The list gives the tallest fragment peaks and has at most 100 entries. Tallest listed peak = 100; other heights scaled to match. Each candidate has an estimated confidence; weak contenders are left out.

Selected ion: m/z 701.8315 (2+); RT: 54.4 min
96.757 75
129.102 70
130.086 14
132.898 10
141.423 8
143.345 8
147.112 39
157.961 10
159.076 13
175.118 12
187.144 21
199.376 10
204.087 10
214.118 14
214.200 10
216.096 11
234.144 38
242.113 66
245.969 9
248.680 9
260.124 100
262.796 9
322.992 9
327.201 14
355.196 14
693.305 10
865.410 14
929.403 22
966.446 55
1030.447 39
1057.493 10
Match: TGTLTTNM(+15.99)M(+15.99)SVSK [0.99]
Elemental formula: C55H99N15O23S2; Error: +0.3 ppm; Share of listed intensity explained: 58%; Bonds covered: 6 of 12; Protein match: Calcium-transporting ATPase (TRIADDRAFT_28963, B3S4L8); Residues: 353-365; Order taken from the database: T1-G2, T6-V11
Peak identities:
260.124,b3
129.102,y1-H2O
242.113,b3-H2O
147.112,y1
1030.447,y9
234.144,y2
929.403,y8
865.410,y8-CH4SO
130.086,y1-NH3
355.196,b4-H2O
159.076,b2
216.096,int TN

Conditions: Species: Trichoplax sp. H2. Sample details: material: whole animals. Cleavage enzyme: trypsin. Precursors were fragmented using HCD; instrument: Q Exactive.